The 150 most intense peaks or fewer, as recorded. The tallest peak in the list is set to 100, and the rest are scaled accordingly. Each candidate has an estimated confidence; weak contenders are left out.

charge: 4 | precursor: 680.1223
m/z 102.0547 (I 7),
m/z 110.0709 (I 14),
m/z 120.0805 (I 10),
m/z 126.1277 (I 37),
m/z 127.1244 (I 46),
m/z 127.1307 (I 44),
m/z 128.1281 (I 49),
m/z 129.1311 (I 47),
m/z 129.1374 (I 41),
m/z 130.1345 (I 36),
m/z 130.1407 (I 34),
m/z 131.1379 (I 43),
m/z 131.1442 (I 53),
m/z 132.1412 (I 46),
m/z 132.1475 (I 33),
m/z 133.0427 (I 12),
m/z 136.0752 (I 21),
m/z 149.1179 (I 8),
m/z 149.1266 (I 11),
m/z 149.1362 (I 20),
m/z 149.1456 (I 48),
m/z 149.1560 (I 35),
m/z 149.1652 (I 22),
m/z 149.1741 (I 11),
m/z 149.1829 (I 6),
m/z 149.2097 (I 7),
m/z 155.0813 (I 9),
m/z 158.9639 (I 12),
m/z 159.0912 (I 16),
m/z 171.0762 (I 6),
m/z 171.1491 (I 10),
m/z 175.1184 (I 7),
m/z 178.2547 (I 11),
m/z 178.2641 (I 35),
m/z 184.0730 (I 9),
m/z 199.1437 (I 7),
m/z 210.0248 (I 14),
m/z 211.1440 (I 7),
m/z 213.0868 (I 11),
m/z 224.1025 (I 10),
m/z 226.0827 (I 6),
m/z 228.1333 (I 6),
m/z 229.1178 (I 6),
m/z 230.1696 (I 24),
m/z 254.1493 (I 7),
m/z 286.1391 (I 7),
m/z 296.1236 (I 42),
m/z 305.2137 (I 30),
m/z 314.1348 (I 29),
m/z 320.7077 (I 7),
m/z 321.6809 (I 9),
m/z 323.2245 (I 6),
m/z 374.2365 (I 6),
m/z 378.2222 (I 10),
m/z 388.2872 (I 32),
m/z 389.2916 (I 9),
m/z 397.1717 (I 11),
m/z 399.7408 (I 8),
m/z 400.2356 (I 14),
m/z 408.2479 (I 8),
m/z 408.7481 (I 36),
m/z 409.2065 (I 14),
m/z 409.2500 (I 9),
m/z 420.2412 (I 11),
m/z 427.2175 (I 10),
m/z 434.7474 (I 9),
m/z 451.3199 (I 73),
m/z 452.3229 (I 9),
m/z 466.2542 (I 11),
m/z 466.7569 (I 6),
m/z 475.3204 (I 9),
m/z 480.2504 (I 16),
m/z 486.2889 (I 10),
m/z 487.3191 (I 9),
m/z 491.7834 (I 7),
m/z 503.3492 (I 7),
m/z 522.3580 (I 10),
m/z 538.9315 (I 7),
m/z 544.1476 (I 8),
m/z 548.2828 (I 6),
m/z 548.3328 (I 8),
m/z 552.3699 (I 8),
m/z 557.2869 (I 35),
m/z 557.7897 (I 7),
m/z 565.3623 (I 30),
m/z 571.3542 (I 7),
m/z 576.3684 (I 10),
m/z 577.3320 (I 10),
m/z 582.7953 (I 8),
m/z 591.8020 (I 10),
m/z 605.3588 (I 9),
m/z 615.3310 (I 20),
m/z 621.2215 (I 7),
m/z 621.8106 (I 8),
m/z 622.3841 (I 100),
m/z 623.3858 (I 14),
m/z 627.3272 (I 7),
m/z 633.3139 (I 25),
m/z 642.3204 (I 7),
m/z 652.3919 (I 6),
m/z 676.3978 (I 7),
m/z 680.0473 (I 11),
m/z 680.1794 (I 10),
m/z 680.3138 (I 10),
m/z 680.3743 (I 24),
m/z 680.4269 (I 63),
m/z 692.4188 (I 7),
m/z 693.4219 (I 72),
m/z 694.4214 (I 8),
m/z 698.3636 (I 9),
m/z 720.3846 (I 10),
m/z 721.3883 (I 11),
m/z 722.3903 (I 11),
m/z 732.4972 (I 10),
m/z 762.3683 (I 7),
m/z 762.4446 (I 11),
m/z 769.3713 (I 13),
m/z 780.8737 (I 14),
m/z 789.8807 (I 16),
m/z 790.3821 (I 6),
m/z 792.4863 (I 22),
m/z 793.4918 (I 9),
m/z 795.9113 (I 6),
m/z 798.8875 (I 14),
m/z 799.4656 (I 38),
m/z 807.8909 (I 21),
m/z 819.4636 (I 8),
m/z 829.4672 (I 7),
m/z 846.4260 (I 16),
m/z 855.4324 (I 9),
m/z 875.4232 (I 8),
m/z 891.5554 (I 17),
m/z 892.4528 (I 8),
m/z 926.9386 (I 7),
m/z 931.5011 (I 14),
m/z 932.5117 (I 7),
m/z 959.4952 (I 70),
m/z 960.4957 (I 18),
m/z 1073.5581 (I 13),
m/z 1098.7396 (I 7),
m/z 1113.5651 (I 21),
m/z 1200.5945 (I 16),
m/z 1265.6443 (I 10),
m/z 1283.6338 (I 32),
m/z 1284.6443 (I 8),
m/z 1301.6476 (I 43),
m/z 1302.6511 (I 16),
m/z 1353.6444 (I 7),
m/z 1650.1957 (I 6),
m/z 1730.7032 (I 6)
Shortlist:
1) [TMTpro]-IH[Oxidation]LDC[Carbamidomethyl]PGSTPDTIVVVAGNK[TMTpro]: low
Peak identities: 451.32 (y1), 565.36 (y2), 622.38 (y3), 693.42 (y4), 792.49 (y5), 891.56 (y6), 571.35 (b2), 799.47 (b4), 400.24 (b4++), 959.50 (b5), 480.25 (b5++), 1113.57 (b7), 557.29 (b7++), 1200.59 (b8), 1301.65 (b9), 807.89 (b12++), 548.33 (y2-NH3), 605.36 (y3-NH3), 676.40 (y4-NH3), 548.28 (b7-H2O++), 591.80 (b8-H2O++), 1283.63 (b9-H2O), 642.32 (b9-H2O++), 798.89 (b12-H2O++), 855.43 (b13-H2O++), 931.50 (a5), 155.08 (int(PG)), 171.15 (int(VV-CO)), 199.14 (int(VV)), 213.09 (int(PD)), 228.13 (int(VAG)), 229.12 (int(LD)), 286.14 (int(STP)), 296.12 (int(TPD-H2O)), 314.13 (int(TPD)), 427.22 (int(PDTI)), 110.07 (imm H), 133.04 (imm C(cam)), 305.21 (tag ion), 126.13 (reporter ion), 127.12 (reporter ion), 127.13 (reporter ion), 128.13 (reporter ion), 129.13 (reporter ion), 129.14 (reporter ion), 130.13 (reporter ion), 130.14 (reporter ion), 131.14 (reporter ion), 131.14 (reporter ion), 132.14 (reporter ion), 132.15 (reporter ion), 452.32 (y1 13C), 557.79 (b7++ 13C), 623.39 (y3 13C), 694.42 (y4 13C), 793.49 (y5 13C), 932.51 (a5 13C), 960.50 (b5 13C), 1284.64 (b9-H2O 13C), 1302.65 (b9 13C)

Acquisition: This sample is of Mus musculus origin. Sample details: material: heart. Protein digestion was performed with trypsin. Acquired on Orbitrap Fusion Lumos with HCD.